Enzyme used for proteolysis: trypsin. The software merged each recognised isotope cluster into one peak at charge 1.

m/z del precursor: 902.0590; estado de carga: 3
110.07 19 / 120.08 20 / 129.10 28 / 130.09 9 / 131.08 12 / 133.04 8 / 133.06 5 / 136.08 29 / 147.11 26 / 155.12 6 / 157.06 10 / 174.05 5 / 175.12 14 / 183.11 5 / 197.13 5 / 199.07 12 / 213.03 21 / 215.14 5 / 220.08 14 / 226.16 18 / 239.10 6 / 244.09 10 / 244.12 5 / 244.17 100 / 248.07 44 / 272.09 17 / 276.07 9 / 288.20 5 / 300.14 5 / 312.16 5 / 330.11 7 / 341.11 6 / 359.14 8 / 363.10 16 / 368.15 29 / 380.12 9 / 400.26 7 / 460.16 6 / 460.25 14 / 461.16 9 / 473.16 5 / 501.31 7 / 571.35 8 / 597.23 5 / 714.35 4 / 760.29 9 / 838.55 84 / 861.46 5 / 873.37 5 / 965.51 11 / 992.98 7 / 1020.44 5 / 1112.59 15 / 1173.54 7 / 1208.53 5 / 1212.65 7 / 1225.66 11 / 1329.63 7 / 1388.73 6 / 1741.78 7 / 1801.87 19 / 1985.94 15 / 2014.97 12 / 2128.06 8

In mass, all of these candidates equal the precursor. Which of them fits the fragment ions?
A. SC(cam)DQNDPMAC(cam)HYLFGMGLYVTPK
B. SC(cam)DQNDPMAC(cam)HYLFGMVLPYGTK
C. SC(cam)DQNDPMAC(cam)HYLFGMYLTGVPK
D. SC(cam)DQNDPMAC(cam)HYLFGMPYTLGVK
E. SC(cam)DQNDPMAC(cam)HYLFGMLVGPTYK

Answer: C
Ion types: b and y; matched: 9 for A, 8 for B, 11 for C, 8 for D and 8 for E.

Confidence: 99%
Peak assignments: 110.07 = H immonium, 120.08 = F immonium, 129.10 = y1-H2O+, 130.09 = y1-NH3+, 133.04 = C(cam) immonium, 136.08 = Y immonium, 147.11 = y1+, 220.08 = a2+, 226.16 = y2-H2O+, 244.17 = y2+, 248.07 = b2+, 300.14 = PMA internal, 363.10 = b3+, 400.26 = y4+, 461.16 = C(cam)HY internal, 473.16 = DQND internal, 501.31 = y5+, 597.23 = PMAC(cam)H internal, 760.29 = PMAC(cam)HY internal, 965.51 = y9+, 992.98 = y17++, 1112.59 = y10+, 1225.66 = y11+, 1388.73 = y12+